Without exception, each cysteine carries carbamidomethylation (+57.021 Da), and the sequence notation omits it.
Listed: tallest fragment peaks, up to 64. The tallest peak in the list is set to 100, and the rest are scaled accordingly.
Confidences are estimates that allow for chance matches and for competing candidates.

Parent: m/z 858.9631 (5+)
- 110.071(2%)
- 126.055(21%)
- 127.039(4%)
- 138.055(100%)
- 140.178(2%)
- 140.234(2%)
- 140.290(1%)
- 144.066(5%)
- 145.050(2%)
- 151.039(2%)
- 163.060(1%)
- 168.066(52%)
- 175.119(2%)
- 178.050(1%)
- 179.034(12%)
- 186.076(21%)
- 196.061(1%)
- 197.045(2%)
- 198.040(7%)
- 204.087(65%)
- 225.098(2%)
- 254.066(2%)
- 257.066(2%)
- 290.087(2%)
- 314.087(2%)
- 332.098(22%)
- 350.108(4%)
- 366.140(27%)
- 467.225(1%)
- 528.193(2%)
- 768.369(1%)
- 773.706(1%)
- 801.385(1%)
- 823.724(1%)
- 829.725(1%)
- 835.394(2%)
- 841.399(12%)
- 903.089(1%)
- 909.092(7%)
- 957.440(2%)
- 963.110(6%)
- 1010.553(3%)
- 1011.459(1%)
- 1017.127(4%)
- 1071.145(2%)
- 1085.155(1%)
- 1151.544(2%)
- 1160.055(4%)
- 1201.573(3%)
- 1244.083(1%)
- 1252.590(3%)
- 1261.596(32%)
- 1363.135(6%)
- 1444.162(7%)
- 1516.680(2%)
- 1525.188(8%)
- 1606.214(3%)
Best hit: HSIEHFNNNTDHSHLFTLR carrying about 1972 Da of N-glycan of unsettled composition
Confidence: 0.90
Measured neutral mass: 4289.779 Da
Ion assignments:
- y1, 175.119
- y8, 1010.553
- b2, 225.098
- b4, 467.225
- oxonium HexNAc fragment, 138.055
- oxonium HexNAc fragment, 144.066
- oxonium HexNAc-2H2O, 168.066
- oxonium HexNAc-H2O, 186.076
- oxonium HexNAc, 204.087
- oxonium HexHexNAc, 366.140
- oxonium Hex2HexNAc, 528.193
- Y0+++, 773.706
- Y1+++, 841.399
- Y2+++, 909.092
- Y3+++, 963.110
- Y4+++, 1017.127
- Y5+++, 1071.145
- Y0++, 1160.055
- Y1++, 1261.596
- Y2++, 1363.135
- Y3++, 1444.162
- Y4++, 1525.188
- Y5++, 1606.214
- imm H, 110.071

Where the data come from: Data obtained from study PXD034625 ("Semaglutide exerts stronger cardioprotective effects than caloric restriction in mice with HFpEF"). Organism of origin: Mus musculus. Sample conditions: material: blood plasma. Proteins were subjected to digestion with trypsin. Fragment ions were generated by HCD.